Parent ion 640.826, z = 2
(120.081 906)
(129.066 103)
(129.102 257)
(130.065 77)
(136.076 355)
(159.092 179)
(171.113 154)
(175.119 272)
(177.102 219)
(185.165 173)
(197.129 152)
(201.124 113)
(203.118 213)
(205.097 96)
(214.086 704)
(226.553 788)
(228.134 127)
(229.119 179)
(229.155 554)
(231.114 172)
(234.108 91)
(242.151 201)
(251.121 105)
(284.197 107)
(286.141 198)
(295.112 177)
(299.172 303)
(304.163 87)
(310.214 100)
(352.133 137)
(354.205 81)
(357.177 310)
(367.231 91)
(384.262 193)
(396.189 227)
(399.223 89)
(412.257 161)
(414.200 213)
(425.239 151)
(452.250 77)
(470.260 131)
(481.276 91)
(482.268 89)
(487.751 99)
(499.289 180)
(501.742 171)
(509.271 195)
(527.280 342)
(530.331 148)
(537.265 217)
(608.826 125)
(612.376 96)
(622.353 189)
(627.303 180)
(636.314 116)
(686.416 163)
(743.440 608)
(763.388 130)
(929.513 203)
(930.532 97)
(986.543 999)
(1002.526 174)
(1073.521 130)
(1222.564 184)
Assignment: FM(+15.99)GWGGVLIER [99%]
Molecular formula: C59H89N15O15S; Cleavages seen: 7 of 10; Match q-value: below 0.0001; Organism: Fervidobacterium pennivorans; Measured neutral mass: 1279.637 Da; Specificity: one end was not made by the enzyme
Fragment ions: 175.119 -> y1 | 304.163 -> y2 | 530.331 -> y4 | 686.416 -> y6 | 743.440 -> y7 | 929.513 -> y8 | 986.543 -> y9 | 295.112 -> b2 | 352.133 -> b3 | 612.376 -> y5-NH3 | 231.114 -> b2-CH4SO | 608.826 -> prec-CH4SO++ | 120.081 -> F immonium | 159.092 -> W immonium

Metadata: Organism(s): Fervidobacterium pennivorans DSM 9078. Recorded for this sample: strain: DSM 9078; genome: CP003260. Proteolysis: trypsin. Which instrument? Orbitrap Exploris 480.